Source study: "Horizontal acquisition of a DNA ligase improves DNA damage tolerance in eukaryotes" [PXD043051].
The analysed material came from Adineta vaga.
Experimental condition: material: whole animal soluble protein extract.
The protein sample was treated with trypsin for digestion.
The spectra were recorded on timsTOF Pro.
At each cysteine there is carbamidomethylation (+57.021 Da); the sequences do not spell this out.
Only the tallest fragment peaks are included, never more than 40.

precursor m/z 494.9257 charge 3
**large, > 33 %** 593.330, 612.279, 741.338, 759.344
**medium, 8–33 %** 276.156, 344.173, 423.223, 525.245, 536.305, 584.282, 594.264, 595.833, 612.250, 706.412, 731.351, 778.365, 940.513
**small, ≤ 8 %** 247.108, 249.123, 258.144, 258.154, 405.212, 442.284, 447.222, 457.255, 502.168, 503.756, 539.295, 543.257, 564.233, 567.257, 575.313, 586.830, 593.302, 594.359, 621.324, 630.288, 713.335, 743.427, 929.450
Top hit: EYIHSFIGLFEK - 0.99
Monoisotopic mass: 1481.7555 Da | Precursor error: -0.1 ppm | Backbone bonds with an ion: 9 of 11 | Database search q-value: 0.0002 | Observed mass: 1481.755 Da | Stretches of unproven order: E1-Y2, E11-K12
Matched peaks:
258.144 y2-H2O
276.156 y2
405.212 y3-H2O
423.223 y3
447.222 int GLFE
525.245 b4-H2O
536.305 y4
539.295 y9++
543.257 b4
575.313 y5-H2O
586.830 y10-H2O++
593.330 y5
595.833 y10++
612.279 b5-H2O
630.288 b5
706.412 y6
759.344 b6-H2O
929.450 b8-H2O
940.513 y8